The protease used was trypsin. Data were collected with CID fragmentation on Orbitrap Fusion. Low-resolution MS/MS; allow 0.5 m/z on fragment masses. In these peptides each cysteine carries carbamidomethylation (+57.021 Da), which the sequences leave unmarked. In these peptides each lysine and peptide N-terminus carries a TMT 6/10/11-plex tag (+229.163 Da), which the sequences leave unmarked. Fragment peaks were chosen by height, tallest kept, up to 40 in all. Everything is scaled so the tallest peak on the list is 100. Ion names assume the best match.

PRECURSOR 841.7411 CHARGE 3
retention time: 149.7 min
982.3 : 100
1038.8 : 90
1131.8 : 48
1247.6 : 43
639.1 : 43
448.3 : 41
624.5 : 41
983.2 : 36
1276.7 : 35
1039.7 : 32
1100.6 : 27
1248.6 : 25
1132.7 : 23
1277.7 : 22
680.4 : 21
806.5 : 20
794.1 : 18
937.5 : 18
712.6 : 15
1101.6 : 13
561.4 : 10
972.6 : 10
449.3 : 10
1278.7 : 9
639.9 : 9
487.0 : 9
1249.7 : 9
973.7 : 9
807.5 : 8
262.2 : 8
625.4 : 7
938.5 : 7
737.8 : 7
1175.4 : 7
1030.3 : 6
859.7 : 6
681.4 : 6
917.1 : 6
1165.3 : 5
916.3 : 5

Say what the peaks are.
y2 = 262.2, y3 = 448.3, y3 M+1 = 449.3, b6++ = 487.0, y4 = 561.4, b8++ = 624.5, y10++ = 639.1, b4 = 680.4, b4 M+1 = 681.4, y11++ = 712.6, b11++ = 794.1, y6 = 806.5, y6 M+1 = 807.5, b12++ = 859.7, y7 = 937.5, y7 M+1 = 938.5, b6 = 972.6, b14++ = 982.3, b15++ = 1038.8, b7 = 1100.6, b7 M+1 = 1101.6, b16++ = 1131.8, b17++ = 1175.4, b8 = 1247.6, b8 M+1 = 1248.6, y10 = 1276.7, y10 M+1 = 1277.7

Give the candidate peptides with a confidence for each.
1. ATFMYEQFPELMNMLWSR (0.99)

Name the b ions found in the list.
b4, b6, b7, b8, b11, b12, b14, b15, b16 and b17.